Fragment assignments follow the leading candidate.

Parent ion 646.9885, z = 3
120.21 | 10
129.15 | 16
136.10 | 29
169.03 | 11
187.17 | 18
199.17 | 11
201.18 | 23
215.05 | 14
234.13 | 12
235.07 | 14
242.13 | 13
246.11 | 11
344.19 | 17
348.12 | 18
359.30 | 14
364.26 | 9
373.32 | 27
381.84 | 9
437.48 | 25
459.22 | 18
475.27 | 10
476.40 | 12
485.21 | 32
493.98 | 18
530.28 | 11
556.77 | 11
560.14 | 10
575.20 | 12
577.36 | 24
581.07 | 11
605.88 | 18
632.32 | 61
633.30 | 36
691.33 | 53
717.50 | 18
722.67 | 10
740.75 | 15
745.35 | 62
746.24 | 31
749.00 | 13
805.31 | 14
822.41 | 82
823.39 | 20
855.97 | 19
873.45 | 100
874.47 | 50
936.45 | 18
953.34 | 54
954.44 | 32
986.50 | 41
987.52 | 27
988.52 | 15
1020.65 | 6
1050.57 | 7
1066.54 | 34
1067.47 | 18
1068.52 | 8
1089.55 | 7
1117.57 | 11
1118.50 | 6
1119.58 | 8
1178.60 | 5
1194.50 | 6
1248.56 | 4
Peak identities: b7 (873.45), y7 (822.41), b6 (745.35), b5 (632.32), y8 (953.34), y6 (691.33), b7 iso1 (874.47), b8 (986.50), y9 (1066.54), b4 (485.21), y8 iso1 (954.44), b6 iso1 (746.24), b2(2+) (136.10), b6(2+) (373.32), b8 iso1 (987.52), b7(2+) (437.48), y5 (577.36), y7 iso1 (823.39), b8(2+) (493.98), y3 (348.12), y4-NH3 (459.22), y9 iso1 (1067.47), y1-H2O (129.15), y7-NH3 (805.31), y2 (234.13), b9 (1117.57), imm F (120.21), a9 (1089.55), b9 iso1 (1118.50), y10 (1194.50), b10 (1248.56)
Putative IDs: {"NRVDFLQLMMNTQNSK": "99%"}
Matched intensity: 68%; Backbone bonds with an ion: 11 of 15; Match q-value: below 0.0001; Order not shown by the fragments: N1-R2, V3-D4, T12-Q13, S15-K16

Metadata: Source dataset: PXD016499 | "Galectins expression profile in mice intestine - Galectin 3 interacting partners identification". This one is from Mus musculus. Conditions of this sample: strain: C57BL/6; material: jejunum enterocytes. Enzyme used for proteolysis: trypsin. The fragmentation method was HCD. Fragment tolerance: 0.5 m/z.